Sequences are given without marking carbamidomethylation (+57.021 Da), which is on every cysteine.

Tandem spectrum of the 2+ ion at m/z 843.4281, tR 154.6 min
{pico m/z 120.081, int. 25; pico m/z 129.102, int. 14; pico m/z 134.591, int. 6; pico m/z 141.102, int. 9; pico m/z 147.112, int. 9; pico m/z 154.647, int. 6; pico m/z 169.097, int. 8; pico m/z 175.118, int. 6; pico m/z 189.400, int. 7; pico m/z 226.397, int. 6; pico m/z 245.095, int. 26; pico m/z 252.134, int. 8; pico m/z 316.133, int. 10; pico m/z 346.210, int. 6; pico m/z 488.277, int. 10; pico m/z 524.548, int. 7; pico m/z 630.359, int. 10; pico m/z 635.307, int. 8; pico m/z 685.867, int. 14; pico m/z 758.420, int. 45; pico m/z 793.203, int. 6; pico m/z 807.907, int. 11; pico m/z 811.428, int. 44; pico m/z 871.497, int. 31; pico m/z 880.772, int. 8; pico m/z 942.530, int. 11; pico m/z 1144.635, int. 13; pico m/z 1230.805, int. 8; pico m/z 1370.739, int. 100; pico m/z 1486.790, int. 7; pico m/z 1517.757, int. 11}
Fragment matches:
1370.739: y16
758.420: y10
811.428: precursor-CH4SO++
871.497: y11
245.095: internal PM(ox)
685.867: y16++
129.102: y1-H2O
1144.635: y14
1517.757: y17
942.530: y12
807.907: y18++
630.359: y8
316.133: b3
488.277: y6
147.112: y1
141.102: a2
252.134: b3-CH4SO
169.097: b2
346.210: y4
Call: APM(ox)PETTALGAAAAAGAAK
How sure: 99%
Modified residues: oxidation on M3 | Chemical formula: C71H120N20O25S | Theoretical neutral mass: 1684.8454 Da | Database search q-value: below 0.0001 | Source protein: Probable glycerol kinase (TRIADDRAFT_20207, B3RIG4) | Neutral mass: 1684.842 Da | Order not fixed by the main ion series: P4-E5, G10-A11, G16-A18

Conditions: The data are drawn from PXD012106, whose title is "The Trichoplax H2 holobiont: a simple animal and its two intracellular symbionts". The sample comes from Trichoplax sp. H2. Sample details: material: whole animals. Proteins were proteolysed with trypsin. Which instrument and fragmentation? Q Exactive and HCD.